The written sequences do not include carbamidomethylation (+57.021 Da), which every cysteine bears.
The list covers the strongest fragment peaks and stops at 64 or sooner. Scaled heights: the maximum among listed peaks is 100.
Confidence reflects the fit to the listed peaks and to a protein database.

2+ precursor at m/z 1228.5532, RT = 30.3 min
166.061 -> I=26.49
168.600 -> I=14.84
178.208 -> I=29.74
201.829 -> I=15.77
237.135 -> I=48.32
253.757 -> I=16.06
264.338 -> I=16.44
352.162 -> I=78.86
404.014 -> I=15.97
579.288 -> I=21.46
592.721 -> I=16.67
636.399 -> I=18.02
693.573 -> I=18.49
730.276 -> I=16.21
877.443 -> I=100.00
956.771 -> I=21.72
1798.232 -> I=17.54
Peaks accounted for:
* 877.443 = y(8)
* 237.135 = b(2) +VH
* 352.162 = b(3) +D
* 579.288 = b(5) +IN
Likeliest peptide: VHDINESEYNSYQPQSGDVFK [tentative]
Observed mass: 2455.092 Da

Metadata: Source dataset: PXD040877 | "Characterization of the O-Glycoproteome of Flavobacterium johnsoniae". The sample was obtained from Flavobacterium johnsoniae UW101. Recorded for this sample: strain: UW101; extract: SDS-PAGE gel bands, trypsin digest. The enzyme used for digestion was trypsin. Tandem mass spectra were obtained on Orbitrap Fusion Lumos.